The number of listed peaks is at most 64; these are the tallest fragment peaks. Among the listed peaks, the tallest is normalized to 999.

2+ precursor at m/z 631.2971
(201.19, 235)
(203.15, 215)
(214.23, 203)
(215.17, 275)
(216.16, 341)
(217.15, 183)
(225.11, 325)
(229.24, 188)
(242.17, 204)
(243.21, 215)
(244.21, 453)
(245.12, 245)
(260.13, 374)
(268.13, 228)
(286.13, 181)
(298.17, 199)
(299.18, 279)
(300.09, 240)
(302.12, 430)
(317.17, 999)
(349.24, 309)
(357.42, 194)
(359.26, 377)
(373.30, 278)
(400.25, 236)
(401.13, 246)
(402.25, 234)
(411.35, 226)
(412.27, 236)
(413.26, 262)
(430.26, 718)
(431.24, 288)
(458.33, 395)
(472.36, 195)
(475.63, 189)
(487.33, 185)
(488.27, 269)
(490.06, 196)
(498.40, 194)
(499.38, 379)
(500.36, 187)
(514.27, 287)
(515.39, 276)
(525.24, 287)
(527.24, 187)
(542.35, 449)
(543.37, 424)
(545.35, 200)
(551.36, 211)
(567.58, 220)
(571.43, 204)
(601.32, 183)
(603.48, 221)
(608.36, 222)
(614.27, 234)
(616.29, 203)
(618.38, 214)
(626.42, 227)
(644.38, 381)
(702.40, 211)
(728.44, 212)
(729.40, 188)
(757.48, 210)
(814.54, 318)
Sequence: GWDEGVIGMQIG (0.98)
Chemical formula: C55H84N14O18S; Calculated monoisotopic mass: 1260.5809 Da; Precursor mass error: -1.0 ppm; Bonds covered: 8 of 11; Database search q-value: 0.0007; Protein: Peptidyl-prolyl cis-trans isomerase FKBP12 (FKBP12, Q8LGG0); Species: Arabidopsis thaliana; Observed mass: 1260.580 Da; Specificity: one end was not made by the enzyme; Residues the ladder does not order: G1-W2, Q10-G12
Annotation:
(201.19, 235) = unassigned
(203.15, 215) = unassigned
(214.23, 203) = unassigned
(215.17, 275) = unassigned
(216.16, 341) = a2
(217.15, 183) = unassigned
(225.11, 325) = unassigned
(229.24, 188) = unassigned
(242.17, 204) = unassigned
(243.21, 215) = unassigned
(244.21, 453) = b2
(245.12, 245) = unassigned
(260.13, 374) = unassigned
(268.13, 228) = unassigned
(286.13, 181) = unassigned
(298.17, 199) = unassigned
(299.18, 279) = unassigned
(300.09, 240) = unassigned
(302.12, 430) = unassigned
(317.17, 999) = y3
(349.24, 309) = unassigned
(357.42, 194) = unassigned
(359.26, 377) = b3
(373.30, 278) = unassigned
(400.25, 236) = unassigned
(401.13, 246) = unassigned
(402.25, 234) = unassigned
(411.35, 226) = unassigned
(412.27, 236) = unassigned
(413.26, 262) = unassigned
(430.26, 718) = y4-H2O
(431.24, 288) = unassigned
(458.33, 395) = unassigned
(472.36, 195) = unassigned
(475.63, 189) = unassigned
(487.33, 185) = y5-H2O
(488.27, 269) = b4
(490.06, 196) = unassigned
(498.40, 194) = unassigned
(499.38, 379) = unassigned
(500.36, 187) = unassigned
(514.27, 287) = unassigned
(515.39, 276) = unassigned
(525.24, 287) = unassigned
(527.24, 187) = b5-H2O
(542.35, 449) = unassigned
(543.37, 424) = unassigned
(545.35, 200) = b5
(551.36, 211) = unassigned
(567.58, 220) = unassigned
(571.43, 204) = unassigned
(601.32, 183) = unassigned
(603.48, 221) = unassigned
(608.36, 222) = unassigned
(614.27, 234) = unassigned
(616.29, 203) = unassigned
(618.38, 214) = y6
(626.42, 227) = unassigned
(644.38, 381) = b6
(702.40, 211) = unassigned
(728.44, 212) = unassigned
(729.40, 188) = unassigned
(757.48, 210) = b7
(814.54, 318) = b8

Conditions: The origin of the sample is Arabidopsis thaliana. The sample: genotype: DCS4 overexpression (Flag tag); treatment: immunoprecipitation bait DCS4 (Flag tag). The proteins had been digested by trypsin. Instrument and fragmentation method: Orbitrap Fusion, HCD. The fragment scans are low resolution (about ±0.5 m/z).